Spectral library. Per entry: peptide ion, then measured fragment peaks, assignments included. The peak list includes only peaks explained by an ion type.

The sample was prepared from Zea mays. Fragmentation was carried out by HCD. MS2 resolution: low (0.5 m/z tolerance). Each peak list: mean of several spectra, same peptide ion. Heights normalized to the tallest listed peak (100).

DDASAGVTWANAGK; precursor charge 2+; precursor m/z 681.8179
284.2 11 b3-H2O
302.1 39 b3
389.3 54 y4
460.3 48 y5
629.4 6 y6-NH3
646.4 39 y6
700.4 7 b8-NH3
747.5 97 y7
748.5 31 y7 13C
846.6 23 y8
847.6 9 y8 13C
903.6 100 y9
904.5 39 y9 13C
974.6 47 y10
975.6 22 y10 13C
1061.6 31 y11
1062.6 18 y11 13C
1132.6 6 y12
Reliability: secure, 99%